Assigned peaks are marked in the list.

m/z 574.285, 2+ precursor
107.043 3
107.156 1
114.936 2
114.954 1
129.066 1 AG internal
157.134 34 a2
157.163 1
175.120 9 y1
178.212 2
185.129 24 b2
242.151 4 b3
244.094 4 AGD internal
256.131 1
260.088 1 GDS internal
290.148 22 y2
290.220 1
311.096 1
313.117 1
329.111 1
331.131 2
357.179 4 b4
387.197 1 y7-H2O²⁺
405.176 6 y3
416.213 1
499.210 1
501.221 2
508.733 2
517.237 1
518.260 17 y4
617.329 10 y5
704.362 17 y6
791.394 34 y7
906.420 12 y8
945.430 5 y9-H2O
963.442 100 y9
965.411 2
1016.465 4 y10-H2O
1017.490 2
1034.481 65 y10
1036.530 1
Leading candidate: IAGDSSVLDDR
Confidence: 99%
Lower-ranked matches: none found
Modified residues: none
Formula: C46H78N14O20
Explained intensity: 93%
Bonds covered: 10 of 10
Precursor neutral mass: 1146.555 Da
Termini: one end was not made by the enzyme
Residues the ladder does not order: none

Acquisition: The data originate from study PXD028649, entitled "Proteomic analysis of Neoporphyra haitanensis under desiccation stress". This sample is of Pyropia haitanensis origin. Experimental condition: material: thalli; treatment: hydrated (control). Digestion: trypsin. Instrument: Orbitrap Fusion Lumos, HCD.